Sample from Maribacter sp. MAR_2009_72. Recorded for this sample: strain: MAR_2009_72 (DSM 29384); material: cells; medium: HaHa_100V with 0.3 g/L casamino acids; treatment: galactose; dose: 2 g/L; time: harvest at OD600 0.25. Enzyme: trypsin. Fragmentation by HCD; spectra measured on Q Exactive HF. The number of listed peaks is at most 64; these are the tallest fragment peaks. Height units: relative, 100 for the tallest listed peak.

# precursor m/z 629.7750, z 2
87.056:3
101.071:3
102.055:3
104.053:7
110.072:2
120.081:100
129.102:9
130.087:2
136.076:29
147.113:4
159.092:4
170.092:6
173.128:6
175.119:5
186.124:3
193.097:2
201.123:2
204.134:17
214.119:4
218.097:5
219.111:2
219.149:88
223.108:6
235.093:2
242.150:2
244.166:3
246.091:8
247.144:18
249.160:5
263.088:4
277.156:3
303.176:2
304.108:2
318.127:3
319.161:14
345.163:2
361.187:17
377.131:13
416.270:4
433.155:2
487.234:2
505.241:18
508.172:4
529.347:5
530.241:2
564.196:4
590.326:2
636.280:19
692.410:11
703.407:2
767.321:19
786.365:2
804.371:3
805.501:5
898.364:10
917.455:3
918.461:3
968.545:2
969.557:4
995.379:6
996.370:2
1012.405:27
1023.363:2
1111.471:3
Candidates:
#1 FVNMMMWDGK, 0.99
Chemical formula: C56H83N13O14S3 | Matched intensity: 76% | Cleavages seen: 9 of 9 | Observed mass: 1257.535 Da | Stretches of unproven order: none
Explained peaks:
87.06	immonium N
104.05	immonium M
120.08	immonium F
129.10	y1-H2O
130.09	y1-NH3
147.11	y1
159.09	immonium W
186.12	y2-H2O
204.13	y2
214.12	internal VN
218.10	internal NM-CO
219.15	a2
235.09	internal MM-CO
246.09	internal NM
247.14	b2
263.09	internal MM
318.13	internal MW
319.16	y3
361.19	b3
377.13	internal NMM
433.16	internal MWD
487.23	y4-H2O
505.24	y4
508.17	internal NMMM
564.20	internal MMWD
636.28	y5
767.32	y6
898.36	y7
995.38	y8-NH3
1012.41	y8
1111.47	y9